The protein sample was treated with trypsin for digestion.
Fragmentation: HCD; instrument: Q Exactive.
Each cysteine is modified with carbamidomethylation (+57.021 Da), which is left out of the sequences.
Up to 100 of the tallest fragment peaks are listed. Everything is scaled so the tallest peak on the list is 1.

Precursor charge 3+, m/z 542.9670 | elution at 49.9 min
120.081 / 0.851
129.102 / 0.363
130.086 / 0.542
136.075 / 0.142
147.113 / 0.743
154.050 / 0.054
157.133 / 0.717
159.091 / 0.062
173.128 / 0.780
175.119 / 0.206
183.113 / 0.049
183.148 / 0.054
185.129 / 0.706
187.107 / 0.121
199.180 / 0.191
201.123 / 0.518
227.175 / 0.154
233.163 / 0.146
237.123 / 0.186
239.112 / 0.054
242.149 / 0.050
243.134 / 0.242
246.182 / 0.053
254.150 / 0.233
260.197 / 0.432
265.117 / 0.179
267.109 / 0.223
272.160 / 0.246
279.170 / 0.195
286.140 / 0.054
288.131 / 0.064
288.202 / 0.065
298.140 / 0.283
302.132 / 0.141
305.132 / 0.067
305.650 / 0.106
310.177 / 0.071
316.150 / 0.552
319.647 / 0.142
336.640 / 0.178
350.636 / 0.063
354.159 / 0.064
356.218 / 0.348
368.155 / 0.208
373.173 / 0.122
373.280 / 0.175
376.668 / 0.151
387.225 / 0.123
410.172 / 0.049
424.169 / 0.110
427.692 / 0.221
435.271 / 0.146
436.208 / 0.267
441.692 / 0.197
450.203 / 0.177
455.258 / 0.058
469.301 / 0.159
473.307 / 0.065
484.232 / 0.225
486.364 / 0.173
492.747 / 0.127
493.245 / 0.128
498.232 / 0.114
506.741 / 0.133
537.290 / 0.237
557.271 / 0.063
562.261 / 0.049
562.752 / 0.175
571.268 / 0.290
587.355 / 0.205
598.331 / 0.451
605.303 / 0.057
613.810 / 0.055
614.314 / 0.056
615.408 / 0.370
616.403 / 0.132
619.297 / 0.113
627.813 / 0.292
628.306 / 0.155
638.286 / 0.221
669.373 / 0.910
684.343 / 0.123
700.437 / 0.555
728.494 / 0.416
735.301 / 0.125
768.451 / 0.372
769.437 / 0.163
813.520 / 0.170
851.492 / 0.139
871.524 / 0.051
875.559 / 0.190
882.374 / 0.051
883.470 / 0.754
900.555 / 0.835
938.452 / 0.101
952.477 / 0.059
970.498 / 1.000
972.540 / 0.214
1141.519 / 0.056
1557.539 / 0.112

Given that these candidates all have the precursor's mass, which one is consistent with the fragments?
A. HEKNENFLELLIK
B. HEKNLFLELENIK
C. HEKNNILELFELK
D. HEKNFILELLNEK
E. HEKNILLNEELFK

A, peptide HEKNENFLELLIK. Matched ions (b and y): 17 for A, 4 for B, 4 for C, 2 for D and 2 for E.

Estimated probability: 99%
Peak assignments: immonium F (120.08); y1-H2O (129.10); y1-NH3 (130.09); y1 (147.11); a2 (239.11); y2 (260.20); b2 (267.11); b5(2+) (319.65); internal LEL (356.22); b6-NH3(2+) (368.16); y3 (373.28); b6(2+) (376.67); b7-NH3(2+) (441.69); b7(2+) (450.20); internal LELL (469.30); y4 (486.36); b8-NH3(2+) (498.23); b8(2+) (506.74); prec-NH3(3+) (537.29); b9-H2O(2+) (562.26); b9-NH3(2+) (562.75); b9(2+) (571.27); y5 (615.41); b10-NH3(2+) (619.30); b10(2+) (627.81); b5 (638.29); b11(2+) (684.34); y6 (728.49); b6-NH3 (735.30); y7 (875.56); b7-NH3 (882.37); b9 (1141.52)
Apparently also in the isolation window: IASILNNLVK [z=2] - b2 (185.13); y2 (246.18); b3 (272.16); y4 (473.31); y6 (700.44); y7 (813.52); y8 (900.56)